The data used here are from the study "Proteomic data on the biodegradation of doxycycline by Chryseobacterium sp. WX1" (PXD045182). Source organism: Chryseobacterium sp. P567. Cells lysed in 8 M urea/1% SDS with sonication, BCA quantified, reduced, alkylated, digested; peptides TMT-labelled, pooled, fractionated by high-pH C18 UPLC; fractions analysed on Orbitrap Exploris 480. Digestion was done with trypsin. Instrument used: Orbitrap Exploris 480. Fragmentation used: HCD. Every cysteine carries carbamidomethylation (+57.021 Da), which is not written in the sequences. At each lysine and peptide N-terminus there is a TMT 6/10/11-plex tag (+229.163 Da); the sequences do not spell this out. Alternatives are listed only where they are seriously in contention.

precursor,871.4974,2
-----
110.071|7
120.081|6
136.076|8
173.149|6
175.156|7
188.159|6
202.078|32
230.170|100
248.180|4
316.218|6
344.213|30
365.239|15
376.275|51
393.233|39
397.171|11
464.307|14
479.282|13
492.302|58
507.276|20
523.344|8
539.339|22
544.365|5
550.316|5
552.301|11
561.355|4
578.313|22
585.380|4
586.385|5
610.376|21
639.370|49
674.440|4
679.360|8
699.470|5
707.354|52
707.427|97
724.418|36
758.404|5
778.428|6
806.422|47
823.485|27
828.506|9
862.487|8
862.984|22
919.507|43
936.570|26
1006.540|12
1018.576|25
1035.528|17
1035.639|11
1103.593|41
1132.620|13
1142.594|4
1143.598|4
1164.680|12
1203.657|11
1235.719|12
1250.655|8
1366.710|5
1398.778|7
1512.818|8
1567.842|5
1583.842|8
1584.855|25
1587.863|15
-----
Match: NYAEVLVNAYK 0.99
Precursor error: -0.8 ppm
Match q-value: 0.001
Measured neutral mass: 1740.980 Da
Order not fixed by the main ion series: none
Fragment matches: y1 = 376.28; y2 = 539.34; y3 = 610.38; y4 = 724.42; y5 = 823.49; y6 = 936.57; y7 = 1035.64; y8 = 1164.68; y9 = 1235.72; y10 = 1398.78; b1 = 344.21; b2 = 507.28; b3 = 578.31; b4 = 707.35; b5 = 806.42; b6 = 919.51; b7 = 1018.58; b8 = 1132.62; b9 = 1203.66; b10 = 1366.71; a1 = 316.22; a2 = 479.28; a3 = 550.32; a4 = 679.36; a5 = 778.43; precursor-H2O++ = 862.49; precursor-NH3++ = 862.98; immonium Y = 136.08; whole tag = 230.17